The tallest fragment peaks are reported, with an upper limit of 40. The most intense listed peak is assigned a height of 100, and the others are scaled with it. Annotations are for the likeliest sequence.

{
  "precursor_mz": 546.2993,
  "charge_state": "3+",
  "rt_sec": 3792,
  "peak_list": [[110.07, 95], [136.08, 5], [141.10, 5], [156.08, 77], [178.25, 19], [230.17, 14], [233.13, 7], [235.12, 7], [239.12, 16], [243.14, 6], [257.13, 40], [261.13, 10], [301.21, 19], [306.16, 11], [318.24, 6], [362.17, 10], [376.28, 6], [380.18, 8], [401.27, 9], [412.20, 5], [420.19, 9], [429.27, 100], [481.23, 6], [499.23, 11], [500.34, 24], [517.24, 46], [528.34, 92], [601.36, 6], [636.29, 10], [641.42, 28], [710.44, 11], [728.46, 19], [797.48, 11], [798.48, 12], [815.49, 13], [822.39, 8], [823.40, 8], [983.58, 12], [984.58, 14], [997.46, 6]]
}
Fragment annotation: 110.07 is immonium H, 136.08 is immonium Y, 156.08 is y1, 230.17 is cleaved tag, 233.13 is internal-PY-CO, 235.12 is internal-HP, 239.12 is y2-H2O, 257.13 is y2, 261.13 is internal-PY, 301.21 is b1, 306.16 is internal-PAH, 362.17 is internal-PYT, 401.27 is a2, 420.19 is y3, 429.27 is b2, 499.23 is y4-H2O, 500.34 is a3, 517.24 is y4, 528.34 is b3, 636.29 is y5-H2O, 641.42 is b4, 710.44 is b5-H2O, 728.46 is b5, 797.48 is b6-H2O, 798.48 is b6-H2O iso1, 815.49 is b6, 822.39 is y7, 823.40 is y7 iso1, 983.58 is b8, 984.58 is b8 iso1
Best match: [+229.1629]-AQVLSSPAHPYTH (almost certain)
Formula: C71[13C]4H114N19[15N]O21 | Error: +11.5 ppm | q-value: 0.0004 | From protein: Oligopeptide/dipeptide ABC transporter, ATPase subunit (Dhaf_0338, B8G1N2) | Position in protein: 233-245 | Specificity: one end was not made by the enzyme | Order taken from the database: P7-A8

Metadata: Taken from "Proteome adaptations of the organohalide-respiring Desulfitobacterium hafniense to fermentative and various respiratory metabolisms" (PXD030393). Species sampled: Desulfitobacterium hafniense DCB-2. Sample details: strain: DCB-2; material: cells; extract: OFF-Gel peptide fraction; fraction: 10. The enzyme used for digestion was trypsin. Spectra were recorded on Orbitrap Fusion Lumos using HCD fragmentation.